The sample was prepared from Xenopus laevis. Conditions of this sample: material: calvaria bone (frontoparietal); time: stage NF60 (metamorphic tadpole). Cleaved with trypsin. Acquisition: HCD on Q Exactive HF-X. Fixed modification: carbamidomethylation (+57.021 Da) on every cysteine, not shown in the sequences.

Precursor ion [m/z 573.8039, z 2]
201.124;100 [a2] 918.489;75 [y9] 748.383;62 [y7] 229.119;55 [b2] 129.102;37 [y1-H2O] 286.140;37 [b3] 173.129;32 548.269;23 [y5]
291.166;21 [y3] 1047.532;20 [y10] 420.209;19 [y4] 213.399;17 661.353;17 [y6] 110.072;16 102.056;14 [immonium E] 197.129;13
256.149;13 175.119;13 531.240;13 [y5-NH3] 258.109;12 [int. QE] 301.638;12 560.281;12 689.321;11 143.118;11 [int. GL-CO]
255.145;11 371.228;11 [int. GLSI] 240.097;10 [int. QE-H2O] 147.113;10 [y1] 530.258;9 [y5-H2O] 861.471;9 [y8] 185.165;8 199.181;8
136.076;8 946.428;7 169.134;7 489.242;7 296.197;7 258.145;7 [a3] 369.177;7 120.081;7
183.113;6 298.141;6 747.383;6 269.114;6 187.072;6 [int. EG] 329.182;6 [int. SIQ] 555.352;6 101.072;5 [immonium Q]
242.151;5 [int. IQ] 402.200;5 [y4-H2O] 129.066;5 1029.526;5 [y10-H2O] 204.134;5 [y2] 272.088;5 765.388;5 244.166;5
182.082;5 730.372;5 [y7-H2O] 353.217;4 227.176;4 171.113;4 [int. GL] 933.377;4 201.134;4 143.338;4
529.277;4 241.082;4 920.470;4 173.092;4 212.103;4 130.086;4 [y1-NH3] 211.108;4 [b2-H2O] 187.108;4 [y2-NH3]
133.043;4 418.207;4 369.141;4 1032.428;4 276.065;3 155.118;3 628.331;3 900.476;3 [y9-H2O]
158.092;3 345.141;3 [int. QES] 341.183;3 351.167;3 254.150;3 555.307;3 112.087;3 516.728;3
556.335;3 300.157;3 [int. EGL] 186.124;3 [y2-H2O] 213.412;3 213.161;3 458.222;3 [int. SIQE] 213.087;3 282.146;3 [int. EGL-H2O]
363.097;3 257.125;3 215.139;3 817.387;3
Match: VEGLSIQESGK, confident
Mods: none; Precursor error: +0.4 ppm; Intensity explained: 63%; Backbone bonds with an ion: 10 of 10; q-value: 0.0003